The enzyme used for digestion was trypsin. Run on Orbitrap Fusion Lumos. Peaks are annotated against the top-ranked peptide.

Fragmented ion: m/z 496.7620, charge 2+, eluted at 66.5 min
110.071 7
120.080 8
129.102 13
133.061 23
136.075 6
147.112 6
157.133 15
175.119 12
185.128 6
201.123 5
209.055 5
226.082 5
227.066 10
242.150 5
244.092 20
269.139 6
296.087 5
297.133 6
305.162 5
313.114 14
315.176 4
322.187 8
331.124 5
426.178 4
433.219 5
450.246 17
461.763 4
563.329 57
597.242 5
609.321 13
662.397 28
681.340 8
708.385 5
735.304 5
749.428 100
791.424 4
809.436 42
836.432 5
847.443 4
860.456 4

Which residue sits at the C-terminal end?
Arginine (R)

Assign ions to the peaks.
- y_1, 175.119
- y_2, 322.187
- y_3, 450.246
- y_4, 563.329
- y_5, 662.397
- y_6, 749.428
- b_2, 244.092
- b_3, 331.124
- y_2-NH3, 305.162
- y_3-NH3, 433.219
- y_7-NH3, 860.456
- b_2-H2O, 226.082
- b_2-NH3, 227.066
- b_3-H2O, 313.114
- internal LQ, 242.150
- imm(F), 120.080

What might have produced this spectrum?
* DQSVLQFR [99%]